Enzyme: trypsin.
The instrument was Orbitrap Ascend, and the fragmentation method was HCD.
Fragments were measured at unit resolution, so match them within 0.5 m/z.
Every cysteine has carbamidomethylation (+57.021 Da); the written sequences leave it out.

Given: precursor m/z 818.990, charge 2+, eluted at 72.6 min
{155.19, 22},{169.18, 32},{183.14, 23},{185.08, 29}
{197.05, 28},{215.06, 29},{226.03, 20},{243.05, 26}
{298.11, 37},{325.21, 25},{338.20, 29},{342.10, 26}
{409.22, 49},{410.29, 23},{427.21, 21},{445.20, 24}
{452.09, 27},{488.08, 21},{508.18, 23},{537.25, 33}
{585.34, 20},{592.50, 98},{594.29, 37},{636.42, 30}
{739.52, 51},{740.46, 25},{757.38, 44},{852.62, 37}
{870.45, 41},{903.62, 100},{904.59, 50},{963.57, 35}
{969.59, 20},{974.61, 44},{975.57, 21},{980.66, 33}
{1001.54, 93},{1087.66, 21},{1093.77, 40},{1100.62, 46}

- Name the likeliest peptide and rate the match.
  TTLEVLQLFPINIK(+8)
Match confidence: 99%

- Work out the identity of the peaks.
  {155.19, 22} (y1),{169.18, 32} (none),{183.14, 23} (none),{185.08, 29} (b2-H2O)
{197.05, 28} (none),{215.06, 29} (none),{226.03, 20} (none),{243.05, 26} (none)
{298.11, 37} (none),{325.21, 25} (none),{338.20, 29} (none),{342.10, 26} (none)
{409.22, 49} (none),{410.29, 23} (none),{427.21, 21} (b4-H2O),{445.20, 24} (b4)
{452.09, 27} (none),{488.08, 21} (none),{508.18, 23} (none),{537.25, 33} (none)
{585.34, 20} (none),{592.50, 98} (y5),{594.29, 37} (none),{636.42, 30} (none)
{739.52, 51} (y6),{740.46, 25} (y6 isotope),{757.38, 44} (none),{852.62, 37} (y7)
{870.45, 41} (none),{903.62, 100} (none),{904.59, 50} (none),{963.57, 35} (none)
{969.59, 20} (none),{974.61, 44} (none),{975.57, 21} (none),{980.66, 33} (y8)
{1001.54, 93} (none),{1087.66, 21} (none),{1093.77, 40} (y9),{1100.62, 46} (none)

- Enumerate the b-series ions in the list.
  b4.

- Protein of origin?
  E3 ubiquitin-protein ligase UBR4 (UBR4, Q5T4S7), residues 2139 to 2152.

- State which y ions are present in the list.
  y1, y5, y6, y7, y8 and y9.

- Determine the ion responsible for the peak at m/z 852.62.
  m/z 852.62 is identified as y7, representing the last 7 residues (LFPINIK), charge 1+.